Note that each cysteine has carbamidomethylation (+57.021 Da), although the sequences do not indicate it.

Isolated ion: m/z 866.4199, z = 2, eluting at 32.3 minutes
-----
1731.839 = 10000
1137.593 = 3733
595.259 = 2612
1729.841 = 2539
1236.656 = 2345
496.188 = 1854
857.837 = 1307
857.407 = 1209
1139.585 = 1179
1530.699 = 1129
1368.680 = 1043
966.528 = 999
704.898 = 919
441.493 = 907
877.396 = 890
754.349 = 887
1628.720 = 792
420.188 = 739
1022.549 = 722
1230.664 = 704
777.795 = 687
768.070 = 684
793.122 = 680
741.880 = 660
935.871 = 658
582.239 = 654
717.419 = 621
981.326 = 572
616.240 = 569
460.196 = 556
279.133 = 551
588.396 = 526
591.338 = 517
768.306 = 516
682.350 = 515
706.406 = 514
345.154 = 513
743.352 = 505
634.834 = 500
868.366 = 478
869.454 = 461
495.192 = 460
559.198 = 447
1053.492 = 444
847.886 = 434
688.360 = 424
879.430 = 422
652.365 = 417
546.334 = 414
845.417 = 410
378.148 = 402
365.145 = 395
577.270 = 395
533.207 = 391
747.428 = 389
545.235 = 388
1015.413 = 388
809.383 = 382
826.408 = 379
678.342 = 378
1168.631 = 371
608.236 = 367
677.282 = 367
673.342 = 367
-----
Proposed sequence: YSNMVN[+0.9840]GFTELNLTK, 0.75
Peak identities:
* 365.145 = b3
* 496.188 = b4
* 595.259 = b5
* 717.419 = y6
* 857.407 = p-H2O++
* 1015.413 = b9
* 1022.549 = y9
* 1137.593 = y10
* 1236.656 = y11
* 1731.839 = p

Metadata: Source organism: Phytophthora nicotianae. Conditions of this sample: material: zoospore flagella membrane fraction; time: zoospore stage; medium: V8 liquid medium, then 2% water agar for 7 days, zoospores released in water; extract: membrane-enriched (Mem-PER), SDS-PAGE gel band in-gel tryptic digest. Digest: trypsin. Instrument = timsTOF Pro.